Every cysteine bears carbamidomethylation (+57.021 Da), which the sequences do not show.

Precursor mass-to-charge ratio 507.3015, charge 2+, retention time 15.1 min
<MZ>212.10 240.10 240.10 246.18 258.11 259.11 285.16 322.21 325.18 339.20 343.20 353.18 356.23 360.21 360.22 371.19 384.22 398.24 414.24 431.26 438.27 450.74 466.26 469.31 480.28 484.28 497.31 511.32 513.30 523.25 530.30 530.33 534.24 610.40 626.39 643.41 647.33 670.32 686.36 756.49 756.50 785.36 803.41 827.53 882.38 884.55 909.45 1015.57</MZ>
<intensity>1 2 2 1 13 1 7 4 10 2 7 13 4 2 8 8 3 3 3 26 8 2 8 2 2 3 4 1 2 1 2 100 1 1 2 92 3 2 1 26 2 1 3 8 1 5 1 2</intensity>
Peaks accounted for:
246.18,y2
360.22,y3
431.26,y4
530.33,y5
643.41,y6
322.21,y6^2+
756.50,y7
827.53,y8
884.55,y9
258.11,b3
371.19,b4
484.28,b5
343.20,y3-17
414.24,y4-17
513.30,y5-17
626.39,y6-17
240.10,b3-18
353.18,b4-18
466.26,b5-18
285.16,VAN internal
384.22,VANV internal
Candidates:
- EGALIVANVK (99%)
Mods: none
Explained intensity: 78%
Cleavages seen: 8 of 9
Observed mass: 1012.588 Da
Order not shown by the fragments: V9-K10

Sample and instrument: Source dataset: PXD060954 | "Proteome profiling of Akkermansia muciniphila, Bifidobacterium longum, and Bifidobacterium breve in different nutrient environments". The sample was taken from Akkermansia muciniphila ATCC BAA-835. Recorded for this sample: strain: ATCC BAA-835; treatment: monoculture; medium: BHI base medium; material: cell pellet; time: 24 h. The digest was prepared with trypsin. The spectra were recorded on timsTOF Pro.